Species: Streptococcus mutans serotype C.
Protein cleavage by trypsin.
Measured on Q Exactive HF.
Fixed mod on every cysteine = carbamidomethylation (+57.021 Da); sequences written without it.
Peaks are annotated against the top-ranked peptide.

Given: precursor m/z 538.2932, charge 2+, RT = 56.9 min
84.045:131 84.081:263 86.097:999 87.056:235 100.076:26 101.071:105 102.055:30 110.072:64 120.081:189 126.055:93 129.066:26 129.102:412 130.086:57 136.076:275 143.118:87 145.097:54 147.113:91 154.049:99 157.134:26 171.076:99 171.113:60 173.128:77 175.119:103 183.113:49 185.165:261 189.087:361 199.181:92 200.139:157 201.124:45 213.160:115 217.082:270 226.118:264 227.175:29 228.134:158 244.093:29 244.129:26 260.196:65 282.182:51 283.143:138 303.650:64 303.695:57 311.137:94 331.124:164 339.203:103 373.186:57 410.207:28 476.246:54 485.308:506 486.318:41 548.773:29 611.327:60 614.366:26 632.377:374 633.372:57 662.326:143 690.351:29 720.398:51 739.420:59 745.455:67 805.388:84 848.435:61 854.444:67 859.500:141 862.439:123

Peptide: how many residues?
The peptide is 9 residues long.

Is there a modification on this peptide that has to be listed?
No, there is none to report.

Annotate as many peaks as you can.
m/z 147.113: y1 +K
m/z 260.196: y2 +I
m/z 485.308: y4 +PQ
m/z 632.377: y5 +F
m/z 745.455: y6 +I
m/z 859.500: y7 +N
m/z 217.082: b2 +SE
m/z 331.124: b3 +N
m/z 129.102: y1-H2O
m/z 130.086: y1-NH3
m/z 189.087: a2
m/z 339.203: internal-PQI
m/z 373.186: internal-FPQ
m/z 84.045: imm. E-H2O
m/z 84.081: imm. K-NH3
m/z 86.097: imm. L/I
m/z 87.056: imm. N
m/z 101.071: imm. Q
m/z 102.055: imm. E
m/z 120.081: imm. F

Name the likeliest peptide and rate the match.
SENIFPQIK (very high, 99%)